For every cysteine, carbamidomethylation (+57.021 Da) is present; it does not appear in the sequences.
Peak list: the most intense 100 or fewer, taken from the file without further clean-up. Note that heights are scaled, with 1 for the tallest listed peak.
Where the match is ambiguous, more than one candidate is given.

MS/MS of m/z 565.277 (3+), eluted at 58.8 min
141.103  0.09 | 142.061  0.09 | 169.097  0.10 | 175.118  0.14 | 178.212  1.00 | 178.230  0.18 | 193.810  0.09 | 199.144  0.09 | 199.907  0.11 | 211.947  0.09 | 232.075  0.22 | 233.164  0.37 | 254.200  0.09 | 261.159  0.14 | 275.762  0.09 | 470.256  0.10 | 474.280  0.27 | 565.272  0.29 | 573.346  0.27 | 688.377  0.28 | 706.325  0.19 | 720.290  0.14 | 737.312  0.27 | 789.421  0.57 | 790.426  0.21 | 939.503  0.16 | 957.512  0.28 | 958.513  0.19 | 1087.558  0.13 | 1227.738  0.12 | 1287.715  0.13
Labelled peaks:
| m/z | ion |
|---|---|
| 175.118 | y(1) |
| 474.280 | y(3) |
| 573.346 | y(4) |
| 688.377 | y(5) |
| 789.421 | y(6) |
| 957.512 | y(8) |
| 261.159 | b(2) |
| 737.312 | b(6) |
| 939.503 | y(8)-H2O |
| 470.256 | y(8)-H2O^2 |
| 720.290 | b(6)-NH3 |
| 233.164 | a(2) |
| 565.272 | parent^3 |
| 141.103 | int PA-CO |
| 169.097 | int PA |
| 232.075 | int AC |
| 790.426 | y(6) isotope |
| 958.513 | y(8) isotope |
Candidates, best first: {"LFACMNPATDVGK(+114.04)R": "99%"}
Molecular formula: C71H116N22O22S2; Bonds covered: 7 of 13; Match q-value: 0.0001; Protein: Midasin (MDN1, Q9NU22); Observed mass: 1692.809 Da

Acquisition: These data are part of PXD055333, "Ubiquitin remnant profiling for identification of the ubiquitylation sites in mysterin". The origin of the sample is Homo sapiens. Experimental condition: strain: HEK293T; material: cells; genotype: mysterin RING finger and ATPase mutant (H4014N/K2426A/K2775A) overexpression; extract: K-ε-GG ubiquitin remnant peptide enrichment. The protease here was trypsin. Peptides were fragmented with HCD and the spectra were recorded on Orbitrap Fusion Lumos.